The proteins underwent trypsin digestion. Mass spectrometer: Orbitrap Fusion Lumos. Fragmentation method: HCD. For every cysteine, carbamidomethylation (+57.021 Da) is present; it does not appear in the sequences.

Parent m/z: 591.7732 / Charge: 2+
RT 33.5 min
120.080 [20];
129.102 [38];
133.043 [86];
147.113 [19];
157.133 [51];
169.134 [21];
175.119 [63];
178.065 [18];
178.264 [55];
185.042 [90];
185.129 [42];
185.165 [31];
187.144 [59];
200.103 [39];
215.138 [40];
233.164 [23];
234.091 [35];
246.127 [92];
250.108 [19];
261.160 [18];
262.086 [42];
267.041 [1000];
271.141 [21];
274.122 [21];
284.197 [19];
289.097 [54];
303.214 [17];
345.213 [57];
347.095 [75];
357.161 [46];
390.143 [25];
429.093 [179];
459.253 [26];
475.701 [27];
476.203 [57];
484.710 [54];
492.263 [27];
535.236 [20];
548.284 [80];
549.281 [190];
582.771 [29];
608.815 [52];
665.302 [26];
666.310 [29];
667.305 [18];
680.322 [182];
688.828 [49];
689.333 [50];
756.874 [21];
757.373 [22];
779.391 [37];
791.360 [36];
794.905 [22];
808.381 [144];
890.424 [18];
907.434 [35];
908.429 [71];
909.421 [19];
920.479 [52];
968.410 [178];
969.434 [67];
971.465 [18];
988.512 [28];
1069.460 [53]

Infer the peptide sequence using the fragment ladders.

With a charge of 2+, the precursor at m/z 591.7732 amounts to 1181.532 Da as a neutral molecule.

For the y series, read from the C-terminus and start from water plus a proton (19.018):
y1 175.119: +156.101 = R
y? 492.263: +317.144 = residues not identified by this step
y? 549.281: +57.018 = G
y? 680.322: +131.041 = M
y? 808.381: +128.059 = Q
y? 968.410: +160.029 = C(+57.02)
y? 1069.460: +101.050 = T
Last y -> MH+ (whole peptide): 113.08 = L/I

Together the steps give LTCQMG[317.144]R, with each open stretch written as its mass. Leu and Ile weigh the same, so both are written L.

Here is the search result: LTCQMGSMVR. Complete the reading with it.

The gap of 317.144 is SMV, calculated 317.141.
Calculated mass 1181.536 Da; observed 1181.532 Da.

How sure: near certain, 99%
Peak assignments:
133.04,imm(C(cam))
175.12,y1
187.14,a2
215.14,b2
357.16,b3-H2O
390.14,internal-TCQ
475.70,y8-H2O 2+
484.71,y8 2+
492.26,y4
535.24,y9 2+
549.28,y5
582.77,prec-H2O 2+
680.32,y6
791.36,y7-NH3
808.38,y7
968.41,y8
1069.46,y9